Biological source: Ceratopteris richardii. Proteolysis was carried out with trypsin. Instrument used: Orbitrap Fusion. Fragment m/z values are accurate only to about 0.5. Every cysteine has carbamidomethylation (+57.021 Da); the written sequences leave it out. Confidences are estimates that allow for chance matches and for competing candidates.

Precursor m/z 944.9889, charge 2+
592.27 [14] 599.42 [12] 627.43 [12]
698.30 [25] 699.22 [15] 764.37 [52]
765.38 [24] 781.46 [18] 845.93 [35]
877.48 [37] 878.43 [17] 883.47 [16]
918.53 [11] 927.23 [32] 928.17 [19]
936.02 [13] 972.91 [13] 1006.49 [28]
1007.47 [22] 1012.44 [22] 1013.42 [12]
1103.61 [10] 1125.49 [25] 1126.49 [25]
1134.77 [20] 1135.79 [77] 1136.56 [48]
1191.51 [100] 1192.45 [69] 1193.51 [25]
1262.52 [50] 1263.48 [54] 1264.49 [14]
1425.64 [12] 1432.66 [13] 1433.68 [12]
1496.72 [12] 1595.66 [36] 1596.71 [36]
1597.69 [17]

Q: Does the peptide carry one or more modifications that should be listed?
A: No, none.

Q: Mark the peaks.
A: 592.27: y5, 627.43: b6, 698.30: b7, 699.22: b7 M+1, 764.37: y7, 765.38: y7 M+1, 781.46: y15^2, 845.93: y16^2, 877.48: y8, 878.43: y8 M+1, 883.47: b9, 936.02: precursor-H2O^2, 1006.49: y9, 1007.47: y9 M+1, 1012.44: b10, 1013.42: b10 M+1, 1125.49: b11, 1191.51: y11, 1192.45: y11 M+1, 1262.52: y12, 1425.64: b14, 1432.66: y14, 1433.68: y14 M+1, 1496.72: b15, 1595.66: b16, 1596.71: b16 M+1

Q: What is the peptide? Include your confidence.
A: {"VVEEGLAGQELGDQAVFK": 0.99}